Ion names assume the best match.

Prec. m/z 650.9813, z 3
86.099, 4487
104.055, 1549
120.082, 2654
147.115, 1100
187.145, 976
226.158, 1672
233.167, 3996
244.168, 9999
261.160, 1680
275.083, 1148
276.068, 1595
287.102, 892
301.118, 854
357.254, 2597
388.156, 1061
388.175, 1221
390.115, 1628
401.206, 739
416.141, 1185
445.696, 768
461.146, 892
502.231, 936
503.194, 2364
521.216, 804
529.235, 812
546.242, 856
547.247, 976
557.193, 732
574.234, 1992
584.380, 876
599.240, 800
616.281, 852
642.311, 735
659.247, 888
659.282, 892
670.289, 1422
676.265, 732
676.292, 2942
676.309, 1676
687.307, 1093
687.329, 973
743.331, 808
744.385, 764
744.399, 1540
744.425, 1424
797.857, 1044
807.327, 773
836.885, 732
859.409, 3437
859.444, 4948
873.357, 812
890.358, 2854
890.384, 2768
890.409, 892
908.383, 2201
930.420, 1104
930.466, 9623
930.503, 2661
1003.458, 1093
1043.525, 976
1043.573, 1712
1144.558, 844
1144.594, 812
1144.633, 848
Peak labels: y(1) (147.115), y(2) (244.168), y(3) (357.254), y(5) (584.380), y(6) (744.399), y(7) (859.444), y(8) (930.466), y(9) (1043.573), y(10) (1144.594), b(2) (261.160), b(5) (547.247), b(6) (676.292), b(7) (807.327), b(8) (908.383), y(15)-H2O^2 (836.885), b(5)-H2O (529.235), b(8)-H2O (890.384), b(9)-H2O (1003.458), a(2) (233.167), internal-C(cam)N (275.083), internal-TLAD (401.206), internal-DGNE (416.141), internal-ADC(cam)N (461.146), internal-DC(cam)NL (503.194), Imm-L/I (86.099), Imm-M (104.055), Imm-F (120.082)
Sequence: FLDGNEMTLADC(cam)NLLPK
Conf.: confident
Modified residues: carbamidomethylation on C12 | Monoisotopic mass: 1949.9227 Da | Precursor mass error: -0.3 ppm | Intensity explained: 60% | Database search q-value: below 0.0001 | Protein's organism: Homo sapiens | Observed mass: 1949.922 Da

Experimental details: Derived from Homo sapiens. Digestion was done with trypsin. Note that the instrument was TripleTOF 5600.